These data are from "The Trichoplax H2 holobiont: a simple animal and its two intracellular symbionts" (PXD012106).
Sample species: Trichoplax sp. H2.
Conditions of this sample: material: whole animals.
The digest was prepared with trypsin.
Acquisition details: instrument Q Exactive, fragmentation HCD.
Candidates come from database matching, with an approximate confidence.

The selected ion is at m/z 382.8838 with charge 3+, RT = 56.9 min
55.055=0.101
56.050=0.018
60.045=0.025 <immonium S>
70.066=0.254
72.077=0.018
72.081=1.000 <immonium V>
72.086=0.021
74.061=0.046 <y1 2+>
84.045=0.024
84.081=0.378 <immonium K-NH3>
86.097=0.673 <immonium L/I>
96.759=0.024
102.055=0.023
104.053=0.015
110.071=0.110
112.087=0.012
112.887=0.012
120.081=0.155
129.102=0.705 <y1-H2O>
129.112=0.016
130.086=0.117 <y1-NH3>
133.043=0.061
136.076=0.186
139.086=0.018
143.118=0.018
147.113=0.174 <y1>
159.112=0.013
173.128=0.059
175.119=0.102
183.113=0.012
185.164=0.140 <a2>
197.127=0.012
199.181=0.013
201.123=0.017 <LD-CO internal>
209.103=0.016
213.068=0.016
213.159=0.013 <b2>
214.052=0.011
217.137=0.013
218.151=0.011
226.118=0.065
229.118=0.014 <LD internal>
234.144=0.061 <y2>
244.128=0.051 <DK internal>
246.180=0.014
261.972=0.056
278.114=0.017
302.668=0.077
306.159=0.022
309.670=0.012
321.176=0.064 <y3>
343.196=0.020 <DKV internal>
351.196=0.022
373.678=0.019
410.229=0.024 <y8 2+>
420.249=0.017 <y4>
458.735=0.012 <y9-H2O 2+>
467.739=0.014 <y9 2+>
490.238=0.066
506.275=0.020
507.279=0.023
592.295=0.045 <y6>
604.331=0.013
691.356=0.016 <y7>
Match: VLDKVDGVSSK
Assignment confidence: 0.99
Chemical formula: C49H87N13O18
Theoretical neutral mass: 1145.6292 Da
Precursor error: +0.3 ppm
Cleavages seen: 8 of 10
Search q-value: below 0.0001
Order not fixed by the main ion series: V1-L2, D6-G7